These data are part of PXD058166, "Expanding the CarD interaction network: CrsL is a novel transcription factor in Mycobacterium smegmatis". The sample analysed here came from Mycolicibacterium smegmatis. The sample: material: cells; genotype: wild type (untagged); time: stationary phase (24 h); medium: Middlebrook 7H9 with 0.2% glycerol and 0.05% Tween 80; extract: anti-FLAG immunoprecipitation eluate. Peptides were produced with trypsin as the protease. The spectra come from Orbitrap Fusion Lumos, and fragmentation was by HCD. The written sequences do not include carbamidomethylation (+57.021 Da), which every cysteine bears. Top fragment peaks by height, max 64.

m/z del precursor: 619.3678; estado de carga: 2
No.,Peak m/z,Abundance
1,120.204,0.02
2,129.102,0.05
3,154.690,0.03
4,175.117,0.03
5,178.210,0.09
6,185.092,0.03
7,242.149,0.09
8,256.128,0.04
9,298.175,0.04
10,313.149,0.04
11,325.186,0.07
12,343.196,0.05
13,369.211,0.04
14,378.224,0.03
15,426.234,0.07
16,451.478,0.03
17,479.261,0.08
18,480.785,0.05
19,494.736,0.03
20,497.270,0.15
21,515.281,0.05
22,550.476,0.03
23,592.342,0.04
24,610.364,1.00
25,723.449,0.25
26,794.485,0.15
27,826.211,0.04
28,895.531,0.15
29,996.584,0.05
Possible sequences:
1. GALTTALPAPAVR (0.99)
PTMs: none
Formula: C55H96N16O16
Theoretical neutral mass: 1236.7190 Da
Error: +1.6 ppm
Bond coverage: 6 of 12
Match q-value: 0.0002
Source protein: 2,4-dienoyl-coA reductase (MSMEG_5124, A0R2I2)
Residues: 540-552
Organism: Mycolicibacterium smegmatis
Measured neutral mass: 1236.721 Da
Stretches of unproven order: G1-L3, P8-V12
Peak assignments: {"610.364": "y6", "723.449": "y7", "895.531": "y9", "794.485": "y8", "497.270": "b6-H2O", "242.149": "b3", "325.186": "b4-H2O", "426.234": "b5-H2O", "515.281": "b6", "343.196": "b4", "996.584": "y10", "175.117": "y1"}